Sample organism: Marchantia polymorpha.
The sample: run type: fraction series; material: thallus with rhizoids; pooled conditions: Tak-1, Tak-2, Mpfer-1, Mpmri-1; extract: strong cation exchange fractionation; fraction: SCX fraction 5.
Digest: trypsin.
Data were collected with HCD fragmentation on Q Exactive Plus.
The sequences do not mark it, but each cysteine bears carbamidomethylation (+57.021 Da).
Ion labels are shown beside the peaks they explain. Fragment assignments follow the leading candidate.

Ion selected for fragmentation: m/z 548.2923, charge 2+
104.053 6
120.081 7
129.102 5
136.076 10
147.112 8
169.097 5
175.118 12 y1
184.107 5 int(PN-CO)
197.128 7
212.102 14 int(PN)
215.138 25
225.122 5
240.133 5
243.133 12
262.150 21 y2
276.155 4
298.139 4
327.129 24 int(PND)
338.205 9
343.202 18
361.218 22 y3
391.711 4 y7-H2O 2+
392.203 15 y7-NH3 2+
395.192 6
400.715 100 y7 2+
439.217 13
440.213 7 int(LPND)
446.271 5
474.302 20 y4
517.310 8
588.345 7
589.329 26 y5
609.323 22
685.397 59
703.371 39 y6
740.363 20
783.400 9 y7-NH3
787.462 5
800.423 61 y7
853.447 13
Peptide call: [Gln->pyro-Glu]-QALPNDLVSR
Reliability: 99%
Not ruled out: -
Modifications: cyclisation to pyroglutamate on the N-terminus
Theoretical neutral mass: 1094.5720 Da
Matched intensity: 57%
Protein match: Lipoxygenase (AXG93_223s1240, A0A176W5H8)
Protein's organism: Marchantia polymorpha
Neutral mass: 1094.570 Da
Order not shown by the fragments: Q1-L3